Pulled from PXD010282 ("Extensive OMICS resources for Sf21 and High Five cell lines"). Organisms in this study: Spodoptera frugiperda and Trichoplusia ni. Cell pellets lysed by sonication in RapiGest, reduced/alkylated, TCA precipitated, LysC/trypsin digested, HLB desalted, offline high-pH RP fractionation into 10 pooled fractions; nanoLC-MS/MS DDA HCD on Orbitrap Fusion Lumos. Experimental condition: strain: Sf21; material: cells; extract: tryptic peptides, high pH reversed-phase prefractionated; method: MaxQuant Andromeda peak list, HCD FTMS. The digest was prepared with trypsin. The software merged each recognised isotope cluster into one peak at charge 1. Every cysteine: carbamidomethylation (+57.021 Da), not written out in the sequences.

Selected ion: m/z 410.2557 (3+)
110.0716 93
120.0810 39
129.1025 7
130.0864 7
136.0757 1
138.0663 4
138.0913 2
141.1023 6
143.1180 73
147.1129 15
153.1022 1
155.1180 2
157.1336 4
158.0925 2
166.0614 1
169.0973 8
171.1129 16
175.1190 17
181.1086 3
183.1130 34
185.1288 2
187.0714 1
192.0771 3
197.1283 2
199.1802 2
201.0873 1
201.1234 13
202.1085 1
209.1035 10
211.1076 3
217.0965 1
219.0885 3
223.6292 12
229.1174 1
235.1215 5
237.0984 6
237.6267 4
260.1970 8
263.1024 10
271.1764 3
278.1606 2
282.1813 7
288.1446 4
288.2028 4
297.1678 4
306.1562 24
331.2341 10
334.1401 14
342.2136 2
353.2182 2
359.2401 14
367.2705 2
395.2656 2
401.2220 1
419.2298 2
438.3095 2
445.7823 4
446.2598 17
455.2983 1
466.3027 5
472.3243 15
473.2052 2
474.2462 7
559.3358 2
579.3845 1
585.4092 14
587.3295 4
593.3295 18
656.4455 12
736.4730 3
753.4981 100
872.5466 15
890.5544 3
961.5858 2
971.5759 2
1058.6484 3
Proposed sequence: AVPAHPALLALR (prob. 99%)
Mods: none
Monoisotopic mass: 1227.7452 Da
Bonds covered: 10 of 11
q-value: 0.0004
Precursor neutral mass: 1227.745 Da
Marked peaks:
| m/z | ion |
|---|---|
| 110.0716 | immonium H |
| 141.1023 | internal PA-CO |
| 143.1180 | a2 |
| 153.1022 | b2-H2O |
| 157.1336 | internal AL-CO |
| 158.0925 | y1-NH3 |
| 169.0973 | internal PA |
| 171.1129 | b2 |
| 175.1190 | y1 |
| 181.1086 | internal AH-CO |
| 185.1288 | internal AL |
| 197.1283 | internal VP |
| 209.1035 | internal AH |
| 271.1764 | y2-NH3 |
| 282.1813 | internal PAL |
| 288.2028 | y2 |
| 306.1562 | internal PAH |
| 342.2136 | y3-NH3 |
| 359.2401 | y3 |
| 395.2656 | internal PALL |
| 445.7823 | y8++ |
| 455.2983 | y4-NH3 |
| 466.3027 | internal PALLA |
| 472.3243 | y4 |
| 474.2462 | internal PAHPA |
| 579.3845 | internal PALLAL |
| 585.4092 | y5 |
| 587.3295 | internal PAHPAL |
| 656.4455 | y6 |
| 736.4730 | y7-NH3 |
| 753.4981 | y7 |
| 890.5544 | y8 |
| 961.5858 | y9 |
| 1058.6484 | y10 |